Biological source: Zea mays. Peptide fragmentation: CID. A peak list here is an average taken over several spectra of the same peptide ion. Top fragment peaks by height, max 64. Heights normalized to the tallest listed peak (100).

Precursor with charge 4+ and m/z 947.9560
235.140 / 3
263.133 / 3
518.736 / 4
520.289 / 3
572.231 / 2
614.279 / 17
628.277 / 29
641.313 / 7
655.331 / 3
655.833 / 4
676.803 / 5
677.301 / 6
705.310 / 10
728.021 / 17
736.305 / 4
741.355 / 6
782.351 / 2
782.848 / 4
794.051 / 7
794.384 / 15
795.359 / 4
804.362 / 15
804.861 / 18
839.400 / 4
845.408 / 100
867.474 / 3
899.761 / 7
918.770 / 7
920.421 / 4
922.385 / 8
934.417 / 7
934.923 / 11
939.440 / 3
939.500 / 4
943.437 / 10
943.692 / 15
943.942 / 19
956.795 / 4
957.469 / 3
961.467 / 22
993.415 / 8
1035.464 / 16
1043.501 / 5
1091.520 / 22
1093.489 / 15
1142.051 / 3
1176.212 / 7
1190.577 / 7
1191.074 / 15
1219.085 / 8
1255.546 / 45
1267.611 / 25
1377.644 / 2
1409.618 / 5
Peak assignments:
520.289 → y4
867.474 → y7 +SFL
655.331 → y11²⁺
741.355 → y13²⁺ +GN[Deamidated]
961.467 → y17²⁺
641.313 → y17³⁺
1091.520 → y19²⁺ +PY
728.021 → y19³⁺
1142.051 → y20²⁺ +T
1190.577 → y21²⁺ +P
794.051 → y21³⁺
1219.085 → y22²⁺ +G
1267.611 → y23²⁺ +P
845.408 → y23³⁺
899.761 → y24³⁺ +Y
1377.644 → y25²⁺ +G
918.770 → y25³⁺
1176.212 → y31³⁺
263.133 → b2 +YV
736.305 → b6
922.385 → b7 +W
1035.464 → b8 +L
1255.546 → b10 +GY
628.277 → b10²⁺
676.803 → b11²⁺ +P
1409.618 → b12 +G
705.310 → b12²⁺
804.362 → b14²⁺ +PT
934.417 → b16²⁺ +PY
795.359 → b14-H2O²⁺
235.140 → a2
943.437 → p-H2O⁴⁺
943.692 → p-NH3⁴⁺
655.833 → y11²⁺ 13C
677.301 → b11²⁺ 13C
794.384 → y21³⁺ 13C
804.861 → b14²⁺ 13C
934.923 → b16²⁺ 13C
943.942 → p-NH3⁴⁺ 13C
1191.074 → y21²⁺ 13C
Assignment: YVDDKDWLGYPGPTPYPTEIGN[Deamidated]GQWASFLHVHK
Certainty: fairly high
Not ruled out: YVDDKDWLGYPGPTPYPTEIGNGQ[Deamidated]WASFLHVHK - very low
Modified residues: deamidation on N22
Backbone bonds with an ion: 15 of 32